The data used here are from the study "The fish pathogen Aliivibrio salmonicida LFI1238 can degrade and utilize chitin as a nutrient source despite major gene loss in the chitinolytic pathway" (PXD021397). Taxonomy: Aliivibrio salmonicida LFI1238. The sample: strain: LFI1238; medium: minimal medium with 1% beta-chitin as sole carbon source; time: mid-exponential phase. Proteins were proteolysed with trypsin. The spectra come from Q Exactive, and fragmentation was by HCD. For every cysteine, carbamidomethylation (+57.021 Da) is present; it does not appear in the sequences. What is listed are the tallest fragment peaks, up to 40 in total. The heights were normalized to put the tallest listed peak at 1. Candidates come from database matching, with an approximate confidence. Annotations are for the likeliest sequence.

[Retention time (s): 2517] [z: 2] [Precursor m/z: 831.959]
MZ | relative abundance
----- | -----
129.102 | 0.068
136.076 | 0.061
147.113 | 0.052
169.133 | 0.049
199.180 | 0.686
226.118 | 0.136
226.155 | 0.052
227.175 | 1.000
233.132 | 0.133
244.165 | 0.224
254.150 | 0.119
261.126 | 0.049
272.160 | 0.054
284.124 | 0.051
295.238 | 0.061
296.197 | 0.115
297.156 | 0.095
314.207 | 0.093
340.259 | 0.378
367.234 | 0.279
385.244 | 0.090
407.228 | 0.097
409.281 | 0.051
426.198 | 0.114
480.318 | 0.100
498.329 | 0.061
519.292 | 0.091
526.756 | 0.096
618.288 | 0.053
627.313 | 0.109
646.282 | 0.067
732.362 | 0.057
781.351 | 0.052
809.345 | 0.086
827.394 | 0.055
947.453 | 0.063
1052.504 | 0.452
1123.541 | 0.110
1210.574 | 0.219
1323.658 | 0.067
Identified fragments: y1 +K (147.11), y2 +P (244.17), y3 +Y (407.23), y5 +GY (627.31), y7 +AE (827.39), y9 +PQ (1052.50), y9(2+) (526.76), y10 +A (1123.54), y11 +S (1210.57), y12 +L (1323.66), b2 +LI (227.18), b3 +L (340.26), y1-H2O (129.10), y2-H2O (226.16), a2 (199.18), int. PQ (226.12), int. LSA-H2O (254.15), int. LSA (272.16), int. LLS-H2O (296.20), int. APQ (297.16), int. LLS (314.21), int. LLSA (385.24), int. PQAE (426.20), int. PQAEGY (646.28), imm. Y (136.08)
Rank 1: LILLSAPQAEGYYPK 0.99
PTMs: none; Calculated monoisotopic mass: 1661.9029 Da; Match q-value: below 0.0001; Source protein: Acetyltransferase (VSAL_I1419, B6EKT1); Protein's organism: Aliivibrio salmonicida; Precursor neutral mass: 1661.903 Da; Stretches of unproven order: P7-Q8, A9-E10, G11-Y12